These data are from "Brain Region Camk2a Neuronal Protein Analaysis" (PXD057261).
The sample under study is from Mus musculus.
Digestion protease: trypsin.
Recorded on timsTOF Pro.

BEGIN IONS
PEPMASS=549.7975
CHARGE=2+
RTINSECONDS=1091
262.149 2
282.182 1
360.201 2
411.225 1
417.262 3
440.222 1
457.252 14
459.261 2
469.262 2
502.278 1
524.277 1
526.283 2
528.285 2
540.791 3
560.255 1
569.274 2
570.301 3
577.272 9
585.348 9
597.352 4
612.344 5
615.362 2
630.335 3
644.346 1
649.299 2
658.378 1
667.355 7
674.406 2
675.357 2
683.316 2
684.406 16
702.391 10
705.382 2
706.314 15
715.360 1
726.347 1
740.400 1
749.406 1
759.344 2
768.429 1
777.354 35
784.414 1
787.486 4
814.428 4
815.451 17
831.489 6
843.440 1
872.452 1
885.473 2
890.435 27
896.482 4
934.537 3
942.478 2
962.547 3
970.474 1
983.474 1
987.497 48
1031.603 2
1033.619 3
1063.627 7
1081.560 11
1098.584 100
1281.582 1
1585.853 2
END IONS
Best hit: QRFPTFFR
Confidence: 0.90
Formula: C53H75N15O11
Theoretical neutral mass: 1097.5770 Da
Cleavages seen: 4 of 7
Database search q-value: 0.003
Taxon: Mus musculus
Neutral mass: 1097.580 Da
Annotation: {"469.262": "y3", "540.791": "prec-H2O++", "570.301": "y4", "630.335": "b5", "667.355": "y5", "814.428": "y6", "1098.584": "prec"}
Probable co-eluting peptide: IPLAEWESR, 2+, precursor 550.79. Ions: y2 262.149, y4 577.272, y5 706.314, y6 777.354, y7 890.435